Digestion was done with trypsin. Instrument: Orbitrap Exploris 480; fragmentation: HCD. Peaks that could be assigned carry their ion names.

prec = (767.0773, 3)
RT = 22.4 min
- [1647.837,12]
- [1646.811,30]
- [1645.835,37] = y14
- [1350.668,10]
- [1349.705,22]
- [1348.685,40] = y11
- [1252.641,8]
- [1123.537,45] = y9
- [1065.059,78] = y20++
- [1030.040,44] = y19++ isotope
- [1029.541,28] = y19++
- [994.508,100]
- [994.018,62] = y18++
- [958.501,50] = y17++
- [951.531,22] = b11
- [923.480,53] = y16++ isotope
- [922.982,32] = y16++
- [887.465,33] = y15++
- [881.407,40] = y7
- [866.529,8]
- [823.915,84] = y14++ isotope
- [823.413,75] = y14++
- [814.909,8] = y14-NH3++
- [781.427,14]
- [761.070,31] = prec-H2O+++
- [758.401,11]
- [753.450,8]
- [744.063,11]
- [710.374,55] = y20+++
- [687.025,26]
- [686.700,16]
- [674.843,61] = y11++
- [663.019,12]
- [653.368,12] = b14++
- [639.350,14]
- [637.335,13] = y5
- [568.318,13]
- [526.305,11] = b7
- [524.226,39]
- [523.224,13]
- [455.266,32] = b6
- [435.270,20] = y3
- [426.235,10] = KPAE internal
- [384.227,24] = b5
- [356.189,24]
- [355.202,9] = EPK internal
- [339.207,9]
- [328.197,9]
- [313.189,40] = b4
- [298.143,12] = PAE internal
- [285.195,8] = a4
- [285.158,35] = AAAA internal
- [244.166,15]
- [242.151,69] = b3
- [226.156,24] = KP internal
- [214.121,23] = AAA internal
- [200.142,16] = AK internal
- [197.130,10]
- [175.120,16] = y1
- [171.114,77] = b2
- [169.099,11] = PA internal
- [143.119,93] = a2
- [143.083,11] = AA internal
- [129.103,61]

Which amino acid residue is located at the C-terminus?
That is arginine (R).

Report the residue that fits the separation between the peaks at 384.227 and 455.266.
A difference of 71.039 is observed; it matches alanine (A), residue mass 71.037.

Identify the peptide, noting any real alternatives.
AVAAAAAKPAEPKEIDESDFLR - almost certain